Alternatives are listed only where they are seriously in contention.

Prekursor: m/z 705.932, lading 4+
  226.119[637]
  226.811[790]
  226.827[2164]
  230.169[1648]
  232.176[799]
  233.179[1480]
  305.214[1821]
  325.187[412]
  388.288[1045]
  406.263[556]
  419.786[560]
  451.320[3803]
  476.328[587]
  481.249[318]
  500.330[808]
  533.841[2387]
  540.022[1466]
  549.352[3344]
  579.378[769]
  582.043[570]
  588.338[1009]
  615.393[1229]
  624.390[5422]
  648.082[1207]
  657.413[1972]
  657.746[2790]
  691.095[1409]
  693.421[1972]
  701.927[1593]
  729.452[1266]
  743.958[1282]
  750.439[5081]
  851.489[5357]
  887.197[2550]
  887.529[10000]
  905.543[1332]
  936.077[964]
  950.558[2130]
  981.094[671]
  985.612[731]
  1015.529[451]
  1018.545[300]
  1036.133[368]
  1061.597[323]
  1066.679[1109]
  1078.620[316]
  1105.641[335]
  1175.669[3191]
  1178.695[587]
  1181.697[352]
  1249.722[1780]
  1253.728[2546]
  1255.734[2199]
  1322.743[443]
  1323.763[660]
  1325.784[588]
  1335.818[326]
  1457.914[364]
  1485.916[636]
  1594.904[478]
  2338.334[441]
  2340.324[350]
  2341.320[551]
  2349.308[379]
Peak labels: {"226.119": "internal PQ", "305.214": "whole tag", "325.187": "internal PQV", "406.263": "b1", "419.786": "b2(2+)", "451.320": "y1", "476.328": "b3(2+)", "500.330": "b5(3+)", "533.841": "b4(2+)", "549.352": "b6(3+)", "579.378": "y2", "588.338": "y9(2+)", "624.390": "b8(3+)", "657.413": "b9(3+)", "657.746": "b9(3+) isotope", "691.095": "b10(3+)", "693.421": "y4", "750.439": "y5", "851.489": "y6", "936.077": "b8(2+)", "950.558": "y7", "985.612": "b9(2+)", "1036.133": "b10(2+)", "1061.597": "y8-NH3", "1066.679": "b4", "1078.620": "y8", "1175.669": "y9", "1322.743": "y10"}
Suggested sequence: [TMTpro]-TK[TMTpro]IDK[TMTpro]FPQVTGGGQK[TMTpro] (0.99)
Share of listed intensity explained: 53%
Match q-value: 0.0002
Organism: Bdellovibrio bacteriovorus
Observed mass: 2819.699 Da
Stretches of unproven order: none

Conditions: The specimen is from Bdellovibrio bacteriovorus HD100. Sample conditions: strain: HD100 and K-12 MG1655; material: cell pellet; genotype: wild type; medium: Ca/HEPES buffer. Digest: trypsin. Note that the instrument was Orbitrap Fusion Lumos.